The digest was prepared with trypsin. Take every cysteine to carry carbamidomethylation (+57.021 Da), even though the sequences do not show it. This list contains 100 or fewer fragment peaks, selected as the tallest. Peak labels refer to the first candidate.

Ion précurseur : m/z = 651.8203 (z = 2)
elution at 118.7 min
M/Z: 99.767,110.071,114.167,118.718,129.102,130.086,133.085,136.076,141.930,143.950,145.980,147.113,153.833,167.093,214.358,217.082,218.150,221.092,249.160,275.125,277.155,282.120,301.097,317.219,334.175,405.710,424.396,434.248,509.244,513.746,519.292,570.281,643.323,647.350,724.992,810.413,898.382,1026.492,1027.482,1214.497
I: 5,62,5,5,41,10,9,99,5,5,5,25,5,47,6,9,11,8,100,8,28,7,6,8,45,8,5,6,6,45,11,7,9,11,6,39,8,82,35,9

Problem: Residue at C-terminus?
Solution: K, lysine.

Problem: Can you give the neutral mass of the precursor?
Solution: Taking the proton mass 1.00728 off the m/z and then multiplying by 2 gives 1301.626 Da.

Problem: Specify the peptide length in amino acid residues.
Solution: It has 10 residues.

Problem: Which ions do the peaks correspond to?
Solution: {"y1-H2O": 129.102, "y1-NH3": 130.086, "Y immonium": 136.076, "y1": 147.113, "int SE": 217.082, "a2": 249.160, "b2": 277.155, "y6++": 405.710, "y8++": 513.746, "y4": 519.292, "y9++": 570.281, "y5": 647.350, "y6": 810.413, "y8": 1026.492}

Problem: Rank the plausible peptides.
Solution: YLSEYQESRK
Estimated confidence: near certain, 99%
Could also be: none